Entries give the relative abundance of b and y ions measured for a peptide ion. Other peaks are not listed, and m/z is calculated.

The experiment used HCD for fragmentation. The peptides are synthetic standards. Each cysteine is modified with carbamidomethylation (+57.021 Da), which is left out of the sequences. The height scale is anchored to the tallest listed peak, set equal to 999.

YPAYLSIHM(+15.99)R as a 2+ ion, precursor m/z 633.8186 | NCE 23
<peaks>
    (175.119,30) (y1)
    (261.123,190) (b2)
    (322.154,80) (y2)
    (332.160,270) (b3)
    (459.213,120) (y3)
    (468.242,90) (y7++)
    (495.224,180) (b4)
    (503.761,160) (y8++)
    (552.287,999) (y9++)
    (572.297,70) (y4)
    (608.308,150) (b5)
    (659.329,420) (y5)
    (695.340,10) (b6)
    (772.413,390) (y6)
    (808.424,20) (b7)
    (935.477,220) (y7)
    (945.483,60) (b8)
    (1006.514,320) (y8)
    (1092.518,10) (b9)
    (1103.567,40) (y9)
</peaks>

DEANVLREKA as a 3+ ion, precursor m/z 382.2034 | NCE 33
<peaks>
    (218.150,210) (y2)
    (245.077,749) (b2)
    (252.150,280) (y4++)
    (308.692,529) (y5++)
    (316.114,40) (b3)
    (347.193,220) (y3)
    (358.227,509) (y6++)
    (415.248,759) (y7++)
    (450.767,500) (y8++)
    (503.294,320) (y4)
    (616.378,999) (y5)
    (715.446,480) (y6)
    (829.489,150) (y7)
</peaks>

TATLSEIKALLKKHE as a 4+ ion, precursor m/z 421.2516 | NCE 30
<peaks>
    (148.060,90) (y1)
    (173.092,330) (b2)
    (274.140,20) (b3)
    (285.119,320) (y2)
    (327.700,20) (y5++)
    (360.569,50) (y9+++)
    (384.242,20) (y6++)
    (413.214,100) (y3)
    (419.761,60) (y7++)
    (432.594,80) (y11+++)
    (458.261,10) (b9++)
    (470.289,100) (y12+++)
    (483.808,150) (y8++)
    (503.971,70) (y13+++)
    (512.315,10) (b14+++)
    (527.651,30) (y14+++)
    (540.350,170) (y9++)
    (541.309,100) (y4)
    (604.872,90) (y10++)
    (648.388,999) (y11++)
    (654.393,90) (y5)
    (704.930,210) (y12++)
    (755.454,70) (y13++)
    (767.477,60) (y6)
    (838.515,110) (y7)
    (966.609,40) (y8)
</peaks>

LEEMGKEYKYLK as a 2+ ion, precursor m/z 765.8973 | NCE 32
<peaks>
    (147.113,430) (y1)
    (243.134,999) (b2)
    (260.197,360) (y2)
    (372.177,699) (b3)
    (423.260,330) (y3)
    (486.282,30) (y7++)
    (503.217,50) (b4)
    (514.792,70) (y8++)
    (551.355,100) (y4)
    (554.771,40) (b9++)
    (560.238,30) (b5)
    (580.313,240) (y9++)
    (636.302,260) (b10++)
    (644.834,420) (y10++)
    (688.333,30) (b6)
    (692.844,110) (b11++)
    (709.355,350) (y11++)
    (714.419,230) (y5)
    (817.376,120) (b7)
    (843.461,250) (y6)
    (971.556,120) (y7)
    (980.439,150) (b8)
    (1028.578,480) (y8)
    (1108.534,120) (b9)
    (1159.618,300) (y9)
    (1271.598,180) (b10)
    (1288.661,270) (y10)
    (1384.682,120) (b11)
    (1417.703,60) (y11)
</peaks>

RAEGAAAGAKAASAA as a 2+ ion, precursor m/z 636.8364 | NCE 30
<peaks>
    (161.092,60) (y2)
    (228.146,40) (b2)
    (248.124,80) (y3)
    (319.161,30) (y4)
    (342.675,20) (b8++)
    (378.193,50) (b9++)
    (390.198,70) (y5)
    (442.241,110) (b10++)
    (477.759,999) (b11++)
    (485.247,20) (b5)
    (513.278,949) (b12++)
    (518.293,100) (y6)
    (556.284,170) (b6)
    (556.794,490) (b13++)
    (589.330,20) (y7)
    (592.313,559) (b14++)
    (627.321,280) (b7)
    (646.352,40) (y8)
    (684.342,170) (b8)
    (717.389,30) (y9)
    (755.379,829) (b9)
    (883.474,300) (b10)
    (954.512,90) (b11)
    (1025.549,60) (b12)
    (1045.527,30) (y13)
</peaks>

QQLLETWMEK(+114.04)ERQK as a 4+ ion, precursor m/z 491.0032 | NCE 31
<peaks>
    (147.113,50) (y1)
    (257.124,80) (b2)
    (275.171,10) (y2)
    (354.850,20) (y7+++)
    (370.208,160) (b3)
    (401.730,80) (y5++)
    (416.877,20) (y8+++)
    (431.272,50) (y3)
    (450.559,30) (y9+++)
    (466.251,240) (y6++)
    (483.293,100) (b4)
    (531.772,999) (y7++)
    (560.315,60) (y4)
    (612.335,90) (b5)
    (624.811,480) (y8++)
    (675.335,320) (y9++)
    (713.383,40) (b6)
    (739.856,100) (y10++)
    (796.398,30) (y11++)
    (802.453,70) (y5)
    (931.496,80) (y6)
    (1062.536,50) (y7)
</peaks>

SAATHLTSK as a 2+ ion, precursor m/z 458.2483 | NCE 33
<peaks>
    (147.113,999) (y1)
    (159.076,769) (b2)
    (230.114,180) (b3)
    (234.145,160) (y2)
    (293.171,130) (y5++)
    (335.193,300) (y3)
    (343.695,270) (y6++)
    (379.214,330) (y7++)
    (414.732,190) (y8++)
    (448.277,350) (y4)
    (468.220,100) (b5)
    (585.336,390) (y5)
    (686.383,450) (y6)
    (757.420,649) (y7)
    (828.457,100) (y8)
</peaks>

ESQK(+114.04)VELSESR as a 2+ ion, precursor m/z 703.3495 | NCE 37
<peaks>
    (175.119,110) (y1)
    (217.082,40) (b2)
    (262.151,380) (y2)
    (345.140,20) (b3)
    (391.194,80) (y3)
    (478.226,400) (y4)
    (531.283,20) (y8++)
    (587.278,20) (b4)
    (591.310,470) (y5)
    (686.347,10) (b5)
    (720.352,999) (y6)
    (819.421,889) (y7)
    (1061.559,250) (y8)
    (1189.617,30) (y9)
</peaks>

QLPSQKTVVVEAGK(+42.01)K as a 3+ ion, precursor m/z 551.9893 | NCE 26
<peaks>
    (147.113,30) (y1)
    (242.150,110) (b2)
    (337.198,40) (y6++)
    (374.240,50) (y3)
    (445.277,100) (y4)
    (550.837,20) (y10++)
    (574.320,150) (y5)
    (658.383,40) (y12++)
    (673.388,170) (y6)
    (706.909,999) (y13++)
    (763.451,10) (y14++)
    (772.456,100) (y7)
    (871.525,30) (y8)
    (972.572,40) (y9)
</peaks>

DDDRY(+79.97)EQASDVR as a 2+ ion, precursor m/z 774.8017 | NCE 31
<peaks>
    (175.119,100) (y1)
    (274.187,999) (y2)
    (476.246,30) (y4)
    (501.664,10) (b7++)
    (502.189,10) (b4)
    (537.182,10) (b8++)
    (547.283,40) (y5)
    (602.261,170) (y9++)
    (659.775,500) (y10++)
    (675.342,50) (y6)
    (717.288,240) (y11++)
    (804.385,20) (y7)
    (874.261,40) (b6)
    (1002.320,20) (b7)
    (1047.414,40) (y8)
    (1073.357,10) (b8)
    (1160.389,50) (b9)
    (1275.416,490) (b10)
</peaks>

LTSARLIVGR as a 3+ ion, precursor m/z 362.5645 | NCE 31
<peaks>
    (175.119,70) (y1)
    (215.139,40) (b2)
    (232.140,40) (y2)
    (331.209,80) (y3)
    (357.243,20) (y6++)
    (392.761,50) (y7++)
    (436.277,739) (y8++)
    (444.293,90) (y4)
    (486.801,999) (y9++)
    (529.309,10) (b5)
    (557.377,100) (y5)
    (642.393,40) (b6)
</peaks>

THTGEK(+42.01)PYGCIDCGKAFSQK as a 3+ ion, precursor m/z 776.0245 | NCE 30
<peaks>
    (147.113,190) (y1)
    (239.114,999) (b2)
    (275.171,30) (y2)
    (340.162,220) (b3)
    (348.669,170) (b6++)
    (362.203,220) (y3)
    (397.196,110) (b7++)
    (463.232,170) (y8++)
    (478.727,60) (b8++)
    (507.238,120) (b9++)
    (509.272,140) (y4)
    (520.745,120) (y9++)
    (526.226,160) (b5)
    (577.287,40) (y10++)
    (580.309,250) (y5)
    (587.253,50) (b10++)
    (657.302,40) (y11++)
    (685.813,210) (y12++)
    (696.331,819) (b6)
    (765.425,220) (y7)
    (815.871,809) (y14++)
    (900.924,320) (y15++)
    (925.456,320) (y8)
    (956.447,140) (b8)
    (993.956,250) (y17++)
    (1013.469,110) (b9)
    (1040.483,460) (y9)
    (1044.480,619) (y18++)
    (1153.567,190) (y10)
    (1173.499,140) (b10)
    (1313.598,50) (y11)
    (1370.619,240) (y12)
    (1630.735,160) (y14)
</peaks>

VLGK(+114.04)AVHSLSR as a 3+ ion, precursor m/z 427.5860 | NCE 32
<peaks>
    (175.119,90) (y1)
    (213.160,120) (b2)
    (262.151,80) (y2)
    (300.167,200) (y5++)
    (349.701,20) (y6++)
    (375.235,80) (y3)
    (385.219,100) (y7++)
    (462.267,509) (y4)
    (506.288,519) (y8++)
    (534.799,999) (y9++)
    (583.356,40) (b5)
    (591.341,400) (y10++)
    (599.326,799) (y5)
    (698.394,470) (y6)
    (769.432,879) (y7)
    (1011.569,40) (y8)
    (1068.591,40) (y9)
</peaks>

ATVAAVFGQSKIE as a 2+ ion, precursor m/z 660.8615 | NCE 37
<peaks>
    (148.060,309) (y1)
    (173.092,690) (b2)
    (261.145,404) (y2)
    (272.160,690) (b3)
    (343.198,904) (b4)
    (389.239,547) (y3)
    (414.235,523) (b5)
    (476.271,523) (y4)
    (604.330,95) (y5)
    (625.343,24) (y12++)
    (660.372,24) (b7)
    (661.352,999) (y6)
    (808.420,523) (y7)
    (907.488,190) (y8)
    (978.525,238) (y9)
    (1049.563,190) (y10)
    (1148.631,48) (y11)
</peaks>